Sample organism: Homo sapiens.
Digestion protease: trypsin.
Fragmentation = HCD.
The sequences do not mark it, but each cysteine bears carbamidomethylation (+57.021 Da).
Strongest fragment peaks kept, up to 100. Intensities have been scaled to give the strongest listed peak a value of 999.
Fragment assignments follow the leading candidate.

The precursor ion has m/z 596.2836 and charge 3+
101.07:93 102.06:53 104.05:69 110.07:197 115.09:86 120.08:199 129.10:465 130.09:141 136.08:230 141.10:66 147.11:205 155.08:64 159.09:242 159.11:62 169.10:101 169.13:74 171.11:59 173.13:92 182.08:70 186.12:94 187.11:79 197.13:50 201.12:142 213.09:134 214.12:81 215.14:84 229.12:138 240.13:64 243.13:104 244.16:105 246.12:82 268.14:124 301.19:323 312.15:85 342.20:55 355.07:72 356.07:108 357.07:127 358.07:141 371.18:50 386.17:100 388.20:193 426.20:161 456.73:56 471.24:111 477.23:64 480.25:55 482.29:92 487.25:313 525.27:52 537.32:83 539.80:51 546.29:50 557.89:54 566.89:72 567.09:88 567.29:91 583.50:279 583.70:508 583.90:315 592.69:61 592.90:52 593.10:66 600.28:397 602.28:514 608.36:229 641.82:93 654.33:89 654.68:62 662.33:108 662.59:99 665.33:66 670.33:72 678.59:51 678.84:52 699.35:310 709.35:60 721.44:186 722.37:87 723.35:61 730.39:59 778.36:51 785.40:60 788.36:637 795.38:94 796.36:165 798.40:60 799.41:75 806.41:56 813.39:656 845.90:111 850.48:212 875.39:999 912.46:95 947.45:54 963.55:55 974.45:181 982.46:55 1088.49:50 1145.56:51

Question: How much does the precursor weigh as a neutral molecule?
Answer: Subtract 1.00728 from the m/z and multiply the result by 3: 1785.829 Da.

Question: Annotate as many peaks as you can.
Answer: 101.07 = imm Q, 102.06 = imm E, 104.05 = imm M, 120.08 = b2-H2O++, 129.10 = y1-H2O, 130.09 = y1-NH3, 147.11 = y1, 155.08 = int. GP, 159.09 = imm W, 159.11 = int. VS-CO, 169.10 = int. VS-H2O, 186.12 = int. VN-CO, 187.11 = int. VS, 213.09 = int. PD, 214.12 = int. VN, 240.13 = b2-NH3, 243.13 = b4++, 244.16 = y2, 301.19 = y3, 312.15 = int. PDV, 371.18 = b3-NH3, 386.17 = y7-NH3++, 388.20 = b3, 426.20 = int. PDVN, 456.73 = b8++, 487.25 = y5, 525.27 = int. PDVNV, 600.28 = b5, 602.28 = y6, 699.35 = b6, 785.40 = a7, 788.36 = y7, 795.38 = b7-H2O, 796.36 = b7-NH3, 813.39 = b7, 875.39 = y8, 912.46 = b8, 974.45 = y9, 982.46 = b9-NH3, 1088.49 = y10

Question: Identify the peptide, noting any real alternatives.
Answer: KQMPDVNVSWDGEGPK (99%)

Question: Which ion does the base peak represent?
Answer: The peak at m/z 875.39 is y8: the last 8 residues (SWDGEGPK), charge 1+.

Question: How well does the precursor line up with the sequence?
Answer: Calculated m/z 596.2858 implies an error of -3.7 ppm.

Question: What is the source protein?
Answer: Pyruvate dehydrogenase protein X component, mitochondrial (PDHX, O00330), residues 341 to 356.